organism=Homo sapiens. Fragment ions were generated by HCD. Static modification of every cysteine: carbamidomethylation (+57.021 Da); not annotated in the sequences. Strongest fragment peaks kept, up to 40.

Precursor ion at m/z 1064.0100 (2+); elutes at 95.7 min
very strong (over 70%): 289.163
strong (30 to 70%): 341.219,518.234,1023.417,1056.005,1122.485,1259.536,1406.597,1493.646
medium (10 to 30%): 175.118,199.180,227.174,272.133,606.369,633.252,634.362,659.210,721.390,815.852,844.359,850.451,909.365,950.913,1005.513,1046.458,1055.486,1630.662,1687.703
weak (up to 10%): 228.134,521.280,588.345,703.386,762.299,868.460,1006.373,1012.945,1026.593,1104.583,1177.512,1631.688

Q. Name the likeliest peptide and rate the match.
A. {"IINVGHSFHVNFEDNDNR": "99%"}

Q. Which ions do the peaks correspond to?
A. {"175.12": "y(1)", "289.16": "y(2)", "518.23": "y(4)", "633.25": "y(5)", "762.30": "y(6)", "909.37": "y(7)", "1023.42": "y(8)", "1122.49": "y(9)", "1259.54": "y(10)", "1406.60": "y(11)", "1493.65": "y(12)", "815.85": "y(13)^2+", "1687.70": "y(14)", "844.36": "y(14)^2+", "950.91": "y(16)^2+", "227.17": "b(2)", "341.22": "b(3)", "634.36": "b(6)", "721.39": "b(7)", "868.46": "b(8)", "1005.51": "b(9)", "1104.58": "b(10)", "272.13": "y(2)-17", "1006.37": "y(8)-17", "703.39": "b(7)-18", "850.45": "b(8)-18", "199.18": "a(2)", "606.37": "a(6)", "1055.49": "prec-17^2+", "228.13": "IN internal"}

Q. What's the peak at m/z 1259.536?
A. The peak at m/z 1259.536 belongs to y(10), i.e. the last 10 residues (HVNFEDNDNR), charge 1+.